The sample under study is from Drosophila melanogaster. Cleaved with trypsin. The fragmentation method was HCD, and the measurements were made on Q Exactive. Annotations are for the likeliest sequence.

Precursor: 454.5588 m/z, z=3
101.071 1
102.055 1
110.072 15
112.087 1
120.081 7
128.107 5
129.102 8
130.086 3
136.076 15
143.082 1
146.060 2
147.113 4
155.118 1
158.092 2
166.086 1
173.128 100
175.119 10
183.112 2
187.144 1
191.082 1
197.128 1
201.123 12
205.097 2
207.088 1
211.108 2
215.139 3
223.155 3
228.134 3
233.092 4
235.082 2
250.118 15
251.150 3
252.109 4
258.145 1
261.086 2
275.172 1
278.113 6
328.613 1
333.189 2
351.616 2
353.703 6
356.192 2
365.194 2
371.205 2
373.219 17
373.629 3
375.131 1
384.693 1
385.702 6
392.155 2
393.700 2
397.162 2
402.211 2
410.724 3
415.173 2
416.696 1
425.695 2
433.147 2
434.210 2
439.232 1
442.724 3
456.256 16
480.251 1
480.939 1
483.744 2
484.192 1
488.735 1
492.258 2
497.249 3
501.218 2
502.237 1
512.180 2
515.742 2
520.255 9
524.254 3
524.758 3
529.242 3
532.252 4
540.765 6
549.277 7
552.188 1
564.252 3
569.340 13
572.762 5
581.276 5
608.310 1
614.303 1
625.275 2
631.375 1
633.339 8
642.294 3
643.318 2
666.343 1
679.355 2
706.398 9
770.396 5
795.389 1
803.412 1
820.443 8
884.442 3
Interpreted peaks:
175.12  y1
373.22  y3
520.26  y4
633.34  y5
770.40  y6
385.70  y6^2
884.44  y7
442.72  y7^2
524.25  y8^2
581.28  y9^2
201.12  b2
158.09  y1-17
356.19  y3-17
456.26  y4-64
569.34  y5-64
706.40  y6-64
353.70  y6-64^2
820.44  y7-64
410.72  y7-64^2
434.21  y7-17^2
492.26  y8-64^2
515.74  y8-17^2
549.28  y9-64^2
572.76  y9-17^2
183.11  b2-18
173.13  a2
223.16  internal HL-28
228.13  internal LN
250.12  internal NY-28
251.15  internal HL
252.11  internal NH
278.11  internal NY
365.19  internal NHL
392.16  internal NYN
415.17  internal YNH
110.07  immonium H
112.09  immonium R-17
136.08  immonium Y
524.76  y8^2 M+1
Call: SLNYNHLM[+15.9949]PTR (near certain, 99%)
Modifications: oxidation on M8
Calculated monoisotopic mass: 1360.6558 Da
Precursor mass error: -0.9 ppm
Intensity explained: 72%
Bond coverage: 8 of 10
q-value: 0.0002
Protein match: 60S ribosomal protein L27 (RpL27, Q9VBN5)
Precursor neutral mass: 1360.655 Da
Stretches of unproven order: S1-L2, P9-T10